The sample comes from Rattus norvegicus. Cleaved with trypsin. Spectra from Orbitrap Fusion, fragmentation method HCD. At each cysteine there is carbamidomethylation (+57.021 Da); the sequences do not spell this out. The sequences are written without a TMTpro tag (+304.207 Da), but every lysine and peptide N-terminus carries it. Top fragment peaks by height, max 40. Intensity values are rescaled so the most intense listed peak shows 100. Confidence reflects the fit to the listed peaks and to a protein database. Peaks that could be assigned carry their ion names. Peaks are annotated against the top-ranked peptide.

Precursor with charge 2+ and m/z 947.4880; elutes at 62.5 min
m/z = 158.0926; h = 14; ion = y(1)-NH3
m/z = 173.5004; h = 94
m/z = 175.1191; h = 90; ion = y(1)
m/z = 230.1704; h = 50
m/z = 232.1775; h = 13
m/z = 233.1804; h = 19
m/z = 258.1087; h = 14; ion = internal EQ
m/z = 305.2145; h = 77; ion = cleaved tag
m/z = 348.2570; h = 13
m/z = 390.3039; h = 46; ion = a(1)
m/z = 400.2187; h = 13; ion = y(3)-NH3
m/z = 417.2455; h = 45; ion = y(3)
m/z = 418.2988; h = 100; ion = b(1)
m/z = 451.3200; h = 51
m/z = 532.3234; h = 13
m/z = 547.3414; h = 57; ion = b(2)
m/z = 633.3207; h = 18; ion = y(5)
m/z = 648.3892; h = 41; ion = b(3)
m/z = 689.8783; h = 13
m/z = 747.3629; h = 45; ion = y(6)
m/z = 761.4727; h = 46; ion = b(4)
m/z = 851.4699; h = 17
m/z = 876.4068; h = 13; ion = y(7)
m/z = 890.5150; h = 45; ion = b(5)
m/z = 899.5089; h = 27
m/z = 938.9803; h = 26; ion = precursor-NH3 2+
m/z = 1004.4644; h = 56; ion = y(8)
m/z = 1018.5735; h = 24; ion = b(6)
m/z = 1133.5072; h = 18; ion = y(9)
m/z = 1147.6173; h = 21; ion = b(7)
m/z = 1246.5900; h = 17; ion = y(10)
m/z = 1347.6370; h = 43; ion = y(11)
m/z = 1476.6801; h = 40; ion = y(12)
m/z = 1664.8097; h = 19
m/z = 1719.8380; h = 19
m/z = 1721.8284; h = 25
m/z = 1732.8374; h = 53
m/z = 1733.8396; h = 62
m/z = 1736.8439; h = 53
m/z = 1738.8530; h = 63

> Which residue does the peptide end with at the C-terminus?
R (arginine).

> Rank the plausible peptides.
LETLEQENSELER (secure)

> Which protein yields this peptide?
Coiled coil domain containing 88A (Ccdc88a, A0ABK0LW68), residues 658 to 670.